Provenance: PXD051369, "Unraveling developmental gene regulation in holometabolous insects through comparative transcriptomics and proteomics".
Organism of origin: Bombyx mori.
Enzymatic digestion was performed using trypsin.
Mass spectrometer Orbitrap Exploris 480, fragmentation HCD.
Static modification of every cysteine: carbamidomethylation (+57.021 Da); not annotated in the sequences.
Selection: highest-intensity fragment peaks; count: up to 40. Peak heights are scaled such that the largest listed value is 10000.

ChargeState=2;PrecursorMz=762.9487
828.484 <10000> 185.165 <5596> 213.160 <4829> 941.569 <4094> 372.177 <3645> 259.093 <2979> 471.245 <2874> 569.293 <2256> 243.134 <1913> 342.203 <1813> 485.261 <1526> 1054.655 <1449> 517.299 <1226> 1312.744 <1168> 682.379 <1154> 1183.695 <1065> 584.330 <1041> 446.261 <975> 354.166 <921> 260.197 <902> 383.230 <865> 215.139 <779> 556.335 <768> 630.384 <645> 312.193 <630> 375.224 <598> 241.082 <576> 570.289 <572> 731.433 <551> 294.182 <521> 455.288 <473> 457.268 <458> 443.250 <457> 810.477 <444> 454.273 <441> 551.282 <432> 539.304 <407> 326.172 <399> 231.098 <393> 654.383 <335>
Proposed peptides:
1. VLEEILPTLAADLK	high, 99%
Modified residues: none
Molecular formula: C70H121N15O22
Mass error: +1.2 ppm
Explained intensity: 92%
Precursor neutral mass: 1523.883 Da
Peptide ends: one end was not made by the enzyme
Order taken from the database: V1-L2, L13-K14
What each peak is: a2 at 185.165, b2 at 213.160, internal TL at 215.139, internal EE-28 at 231.098, internal EE-18 at 241.082, internal LE at 243.134, internal EE at 259.093, y2 at 260.197, internal LPT-18 at 294.182, internal LPT at 312.193, b3 at 342.203, internal LEE-18 at 354.166, internal LEE at 372.177, y3 at 375.224, internal PTLA at 383.230, a4 at 443.250, y4 at 446.261, b4 at 471.245, internal LEEI at 485.261, y5 at 517.299, a5 at 556.335, internal PTLAAD at 569.293, b5 at 584.330, y6 at 630.384, y7 at 731.433, y8-18 at 810.477, y8 at 828.484, y9 at 941.569, y10 at 1054.655, y11 at 1183.695, y12 at 1312.744